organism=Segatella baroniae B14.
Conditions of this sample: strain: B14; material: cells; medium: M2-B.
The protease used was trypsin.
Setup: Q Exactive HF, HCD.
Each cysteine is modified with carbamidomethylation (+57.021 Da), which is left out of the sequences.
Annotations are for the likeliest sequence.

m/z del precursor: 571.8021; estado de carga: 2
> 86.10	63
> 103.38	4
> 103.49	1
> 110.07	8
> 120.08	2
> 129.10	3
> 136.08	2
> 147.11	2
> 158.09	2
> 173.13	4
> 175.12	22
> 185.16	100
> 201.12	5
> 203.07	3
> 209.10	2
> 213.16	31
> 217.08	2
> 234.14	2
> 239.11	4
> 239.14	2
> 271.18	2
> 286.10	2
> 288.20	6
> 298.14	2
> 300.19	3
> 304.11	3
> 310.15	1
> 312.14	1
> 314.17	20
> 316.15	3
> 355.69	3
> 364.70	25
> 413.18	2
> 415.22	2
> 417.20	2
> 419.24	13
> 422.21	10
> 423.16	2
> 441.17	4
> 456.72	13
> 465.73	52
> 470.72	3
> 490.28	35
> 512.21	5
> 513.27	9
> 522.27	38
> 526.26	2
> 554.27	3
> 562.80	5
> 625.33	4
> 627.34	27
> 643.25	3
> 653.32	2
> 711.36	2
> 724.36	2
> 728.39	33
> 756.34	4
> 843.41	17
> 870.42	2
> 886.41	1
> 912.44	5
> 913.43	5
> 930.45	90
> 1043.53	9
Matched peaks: 86.10 immonium L/I | 110.07 immonium H | 158.09 y1-NH3 | 173.13 int. LS-CO | 175.12 y1 | 185.16 a2 | 201.12 int. LS | 203.07 int. SD | 209.10 int. HA | 213.16 b2 | 217.08 int. DT | 239.11 int. TH | 271.18 y2-NH3 | 286.10 int. SDT-H2O | 288.20 y2 | 298.14 int. LSD-H2O | 300.19 b3 | 304.11 int. SDT | 310.15 int. THA | 314.17 y5²⁺ | 316.15 int. LSD | 355.69 y6-H2O²⁺ | 364.70 y6²⁺ | 415.22 b4 | 419.24 y3 | 422.21 y7²⁺ | 441.17 int. SDTH | 456.72 y8-H2O²⁺ | 465.73 y8²⁺ | 490.28 y4 | 513.27 y9-H2O²⁺ | 522.27 y9²⁺ | 562.80 p-H2O²⁺ | 625.33 a6 | 627.34 y5 | 653.32 b6 | 711.36 y6-NH3 | 724.36 b7 | 728.39 y6 | 843.41 y7 | 912.44 y8-H2O | 913.43 y8-NH3 | 930.45 y8 | 1043.53 y9
Top candidate: VLSDTHAMLR (very strong)
Modified residues: none
Chemical formula: C48H83N15O15S
Calculated mass: 1141.5914 Da
Mass error: -1.5 ppm
Protein match: Fructan beta-(2,6)-fructosidase (sacC, D8DUL1)
Protein positions: 27-36
Taxon: Segatella baroniae
Measured neutral mass: 1141.590 Da
Residues the ladder does not order: none